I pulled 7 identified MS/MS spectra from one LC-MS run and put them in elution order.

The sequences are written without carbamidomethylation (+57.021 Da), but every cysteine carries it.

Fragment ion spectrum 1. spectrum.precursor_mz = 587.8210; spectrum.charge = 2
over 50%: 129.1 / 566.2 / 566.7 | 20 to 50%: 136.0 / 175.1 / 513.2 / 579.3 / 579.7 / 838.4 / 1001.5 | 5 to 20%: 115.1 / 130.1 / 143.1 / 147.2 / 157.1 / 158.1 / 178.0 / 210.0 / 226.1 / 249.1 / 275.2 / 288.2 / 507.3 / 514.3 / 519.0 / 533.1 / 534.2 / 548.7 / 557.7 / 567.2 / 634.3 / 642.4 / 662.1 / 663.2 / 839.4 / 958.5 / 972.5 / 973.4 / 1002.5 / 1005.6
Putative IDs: {"(+43.01)-LYGREPQLR": 0.90}
Formula: C51H83N17O15
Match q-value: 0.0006
Assignments: a1 (129.1) | y4 (513.2) | Imm-Y (136.0) | y7-NH3 (838.4) | y1 (175.1) | precursor-H2O^2+ (579.3) | b1 (157.1) | y5 (642.4) | y7-NH3 isotope (839.4) | y4 isotope (514.3) | y2 (288.2)

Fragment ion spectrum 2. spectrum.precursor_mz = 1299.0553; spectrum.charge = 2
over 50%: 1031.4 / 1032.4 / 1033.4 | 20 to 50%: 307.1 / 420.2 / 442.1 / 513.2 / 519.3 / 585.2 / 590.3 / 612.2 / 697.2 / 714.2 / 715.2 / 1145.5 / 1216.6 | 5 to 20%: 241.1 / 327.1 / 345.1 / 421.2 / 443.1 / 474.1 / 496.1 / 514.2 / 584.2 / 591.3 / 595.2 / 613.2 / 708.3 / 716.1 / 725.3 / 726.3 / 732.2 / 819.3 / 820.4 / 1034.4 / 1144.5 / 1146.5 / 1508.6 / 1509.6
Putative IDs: {"EEEDNDVCVYEALPDNDAVLCK": 0.90}
Formula: C107H165N27O44S2
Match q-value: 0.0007
Specificity: one end was not made by the enzyme
Assignments: y9 (1031.4) | y3 (420.2) | b6-NH3 (715.2) | b6-H2O (714.2) | y2 (307.1) | y5 (590.3) | y4 (519.3) | y7 (819.3) | b6-NH3 isotope (716.1) | b2-H2O (241.1) | b6 (732.2) | y10 (1144.5)

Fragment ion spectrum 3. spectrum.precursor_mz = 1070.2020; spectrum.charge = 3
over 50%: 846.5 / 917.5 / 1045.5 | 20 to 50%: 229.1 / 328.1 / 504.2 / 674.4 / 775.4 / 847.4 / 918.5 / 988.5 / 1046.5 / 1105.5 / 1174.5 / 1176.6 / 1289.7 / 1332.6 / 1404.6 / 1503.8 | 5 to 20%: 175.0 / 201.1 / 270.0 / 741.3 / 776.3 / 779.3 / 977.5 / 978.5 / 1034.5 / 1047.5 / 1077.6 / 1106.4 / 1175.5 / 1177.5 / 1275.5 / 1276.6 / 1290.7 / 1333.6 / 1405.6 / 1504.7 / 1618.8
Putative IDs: {"DLVVSQVVHGAALDVDEEGTEGAAATGIS(+27.99)IEK": 0.85}
Formula: C136H222N36O53
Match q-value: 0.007
Assignments: y11 (1045.5) | y9 (917.5) | y8 (846.5) | y7 (775.4) | b12 (1176.6) | y6 (674.4) | b2 (229.1) | y11 isotope (1046.5) | y12 (1174.5) | y14 (1332.6) | y4 (504.2) | y9 isotope (918.5) | b3 (328.1) | b11 (1105.5) | b14 (1404.6) | y10 (988.5) | b13 (1289.7) | y8 isotope (847.4) | b15 (1503.8) | a2 (201.1) | b12 isotope (1177.5) | b14 isotope (1405.6) | a11 (1077.6) | y7 isotope (776.3) | y14 isotope (1333.6) | y12 isotope (1175.5) | b11 isotope (1106.4) | b16 (1618.8) | b9 (977.5) | b7 (741.3) | b13 isotope (1290.7) | b15 isotope (1504.7) | y13 (1275.5) | y13 isotope (1276.6) | b10 (1034.5)

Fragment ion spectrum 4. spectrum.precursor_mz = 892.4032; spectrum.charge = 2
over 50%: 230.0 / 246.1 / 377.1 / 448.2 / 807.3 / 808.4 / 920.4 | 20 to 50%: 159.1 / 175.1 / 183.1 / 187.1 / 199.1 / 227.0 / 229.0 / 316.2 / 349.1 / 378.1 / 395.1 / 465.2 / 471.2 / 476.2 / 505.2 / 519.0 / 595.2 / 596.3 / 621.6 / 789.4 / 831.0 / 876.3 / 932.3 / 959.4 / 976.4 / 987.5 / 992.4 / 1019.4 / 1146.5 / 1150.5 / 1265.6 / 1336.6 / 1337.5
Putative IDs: {"(+43.01)-DAFAADMVLPDSFDAR": 0.90}
Formula: C77H114N20O27S
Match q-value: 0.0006
Assignments: b3 (377.1) | y7 (807.3) | y2 (246.1) | y8 (920.4) | b4 (448.2) | b2 (230.0) | y11 (1265.6) | y10 (1150.5) | y5 (595.2) | b3 isotope (378.1) | a3 (349.1) | y9 (1019.4) | y12 (1336.6) | y7-H2O (789.4) | b5 (519.0) | y2-NH3 (229.0) | y1 (175.1) | b9-H2O (959.4) | b1 (159.1)

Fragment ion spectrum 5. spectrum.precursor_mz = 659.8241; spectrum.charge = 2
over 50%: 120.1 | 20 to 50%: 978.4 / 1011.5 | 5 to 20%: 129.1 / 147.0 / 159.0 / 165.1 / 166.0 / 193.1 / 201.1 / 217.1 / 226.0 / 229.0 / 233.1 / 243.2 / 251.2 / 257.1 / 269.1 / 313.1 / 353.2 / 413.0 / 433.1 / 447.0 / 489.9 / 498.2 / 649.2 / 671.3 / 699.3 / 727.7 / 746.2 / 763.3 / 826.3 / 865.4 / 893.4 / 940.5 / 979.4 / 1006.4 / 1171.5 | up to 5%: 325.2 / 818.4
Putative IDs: {"FCANRPFLFF": 0.99}
Formula: C65H87N15O13S
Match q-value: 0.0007
Specificity: one end was not made by the enzyme
Assignments: a8 (978.4) | y8 (1011.5) | b8 (1006.4) | b7 (893.4) | y9 (1171.5) | y1 (166.0) | a7 (865.4) | y7 (940.5) | y6 (826.3) | b5 (649.2) | y2 (313.1) | b6 (746.2) | b5^2+ (325.2)

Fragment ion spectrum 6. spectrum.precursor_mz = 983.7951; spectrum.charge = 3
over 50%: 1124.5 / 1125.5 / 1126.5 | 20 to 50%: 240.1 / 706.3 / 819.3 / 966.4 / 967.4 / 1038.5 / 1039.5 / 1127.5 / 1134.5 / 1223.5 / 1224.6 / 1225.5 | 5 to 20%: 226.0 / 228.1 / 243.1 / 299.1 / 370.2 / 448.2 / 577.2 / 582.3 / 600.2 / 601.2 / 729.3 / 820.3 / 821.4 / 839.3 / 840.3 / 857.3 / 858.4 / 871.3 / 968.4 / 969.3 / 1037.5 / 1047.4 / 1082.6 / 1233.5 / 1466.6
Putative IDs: {"EKPTGSEQPAGCLENQVSAFLEEICR": 0.90}
Formula: C123H197N35O45S2
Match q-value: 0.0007
Specificity: one end was not made by the enzyme
Assignments: y9 (1124.5) | b12-NH3 (1225.5) | y10 (1223.5) | y7 (966.4) | y18-NH3^2+ or y18-H2O^2+ (1038.5) | y6 (819.3) | y5 (706.3) | b2-H2O (240.1) | b6 (600.2) | b14-H2O (1466.6) | y8 (1037.5) | y4 (577.2) | y3 (448.2) | b8 (857.3) | b8-H2O (839.3) | y18^2+ (1047.4) | b7 (729.3) | b6-H2O (582.3) | b11 (1082.6)

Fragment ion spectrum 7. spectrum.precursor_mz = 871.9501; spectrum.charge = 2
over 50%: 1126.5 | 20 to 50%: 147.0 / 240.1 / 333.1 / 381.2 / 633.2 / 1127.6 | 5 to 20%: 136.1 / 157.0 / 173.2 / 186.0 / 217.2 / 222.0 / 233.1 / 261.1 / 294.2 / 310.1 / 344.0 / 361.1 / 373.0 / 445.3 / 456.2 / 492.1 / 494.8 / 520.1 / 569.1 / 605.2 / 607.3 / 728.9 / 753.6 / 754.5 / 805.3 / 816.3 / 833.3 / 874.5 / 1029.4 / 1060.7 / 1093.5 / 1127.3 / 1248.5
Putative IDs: {"(+43.01)-LFGQKPCDFLLSFK": 0.85}
Formula: C82H123N19O21S
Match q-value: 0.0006
Assignments: y9 (1126.5) | y3 (381.2) | y1 (147.0) | a3 (333.1) | b1 (157.0) | y6 (754.5) | y8 (1029.4) | y2 (294.2) | b3 (361.1) | y5 (607.3) | b7 (874.5)

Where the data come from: Protease used: trypsin. The fragmentation method was HCD. Low-resolution MS/MS; allow 0.5 m/z on fragment masses.